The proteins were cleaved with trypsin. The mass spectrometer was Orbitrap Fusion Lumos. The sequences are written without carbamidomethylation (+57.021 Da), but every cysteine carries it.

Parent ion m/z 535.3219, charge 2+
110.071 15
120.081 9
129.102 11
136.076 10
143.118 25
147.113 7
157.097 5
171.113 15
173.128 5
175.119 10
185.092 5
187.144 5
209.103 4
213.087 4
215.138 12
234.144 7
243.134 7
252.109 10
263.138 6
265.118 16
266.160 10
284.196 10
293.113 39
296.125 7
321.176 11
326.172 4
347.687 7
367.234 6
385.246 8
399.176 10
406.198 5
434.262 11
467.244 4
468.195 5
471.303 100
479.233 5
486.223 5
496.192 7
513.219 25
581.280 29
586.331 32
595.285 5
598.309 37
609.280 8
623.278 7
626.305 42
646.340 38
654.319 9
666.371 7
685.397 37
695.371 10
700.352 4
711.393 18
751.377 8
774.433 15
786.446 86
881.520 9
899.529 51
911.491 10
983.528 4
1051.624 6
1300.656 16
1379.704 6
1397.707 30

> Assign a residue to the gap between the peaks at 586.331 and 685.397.
Spacing 99.066 -> valine (V), residue mass 99.068.

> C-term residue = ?
R, that is, arginine.

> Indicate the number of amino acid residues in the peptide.
The peptide is 10 residues long.

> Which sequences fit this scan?
GLLTVDPAKR (99%)

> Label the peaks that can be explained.
* 471.303 = y4
* 786.446 = y7
* 899.529 = y8
* 685.397 = y6
* 586.331 = y5
* 143.118 = a2
* 171.113 = b2
* 284.196 = b3
* 175.119 = y1
* 881.520 = y8-H2O
* 385.246 = b4
* 367.234 = b4-H2O

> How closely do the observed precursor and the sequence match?
The error is +0.1 ppm relative to the theoretical m/z of 535.3218.

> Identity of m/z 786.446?
The peak at m/z 786.446 comes from y7, that is, the last 7 residues (TVDPAKR), charge 1+.

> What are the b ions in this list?
b2, b3 and b4.